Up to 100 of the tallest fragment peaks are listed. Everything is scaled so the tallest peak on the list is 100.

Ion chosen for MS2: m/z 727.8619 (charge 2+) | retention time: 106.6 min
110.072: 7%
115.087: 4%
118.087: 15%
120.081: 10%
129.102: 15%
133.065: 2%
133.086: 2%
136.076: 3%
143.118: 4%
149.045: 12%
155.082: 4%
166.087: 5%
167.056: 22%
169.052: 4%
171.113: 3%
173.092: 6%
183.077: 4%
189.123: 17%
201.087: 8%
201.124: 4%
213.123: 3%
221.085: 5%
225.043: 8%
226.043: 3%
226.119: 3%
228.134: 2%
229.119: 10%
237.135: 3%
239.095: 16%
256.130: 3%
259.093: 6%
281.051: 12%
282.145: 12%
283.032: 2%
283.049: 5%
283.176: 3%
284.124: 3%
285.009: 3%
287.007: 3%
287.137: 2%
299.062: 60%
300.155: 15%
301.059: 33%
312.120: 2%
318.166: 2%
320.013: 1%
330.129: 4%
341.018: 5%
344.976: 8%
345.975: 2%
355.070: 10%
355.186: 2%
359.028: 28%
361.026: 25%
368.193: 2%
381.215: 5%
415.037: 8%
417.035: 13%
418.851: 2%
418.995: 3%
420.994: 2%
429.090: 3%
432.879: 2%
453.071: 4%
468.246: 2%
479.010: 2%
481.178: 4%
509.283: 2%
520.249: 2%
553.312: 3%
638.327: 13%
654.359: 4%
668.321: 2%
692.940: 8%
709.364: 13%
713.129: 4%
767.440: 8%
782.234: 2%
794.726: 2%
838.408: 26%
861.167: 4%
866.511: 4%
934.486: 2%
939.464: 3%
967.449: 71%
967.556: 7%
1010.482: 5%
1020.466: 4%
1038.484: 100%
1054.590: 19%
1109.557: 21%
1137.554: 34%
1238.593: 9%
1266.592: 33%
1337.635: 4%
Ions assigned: 1038.484 -> b9 | 967.449 -> b8 | 1137.554 -> b10 | 1266.592 -> b11 | 838.408 -> b7 | 1109.557 -> a10 | 189.123 -> y2 | 300.155 -> y3-H2O | 118.087 -> y1 | 709.364 -> b6 | 638.327 -> b5 | 330.129 -> EAE internal | 1337.635 -> b12 | 171.113 -> y2-H2O | 509.283 -> b4 | 318.166 -> y3 | 355.186 -> b6^2+ | 312.120 -> EAE-H2O internal
Proposed peptide: [-17.0265]-QRLQEAEEAVEAV 99%
Modifications: cyclisation to pyroglutamate on the N-terminus
Formula: C61H99N17O24
Precursor mass error: +3.0 ppm
Explained intensity: 41%
Cleavages seen: 9 of 12
Protein: Myosin-7 (MYH7, P12883)

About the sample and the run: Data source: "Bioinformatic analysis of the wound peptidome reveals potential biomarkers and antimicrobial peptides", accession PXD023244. Species: Homo sapiens. Sample conditions: material: wound fluid; method: Q Exactive HF-X, label free, data-dependent acquisition. Peptides analyzed as is, no protease digest.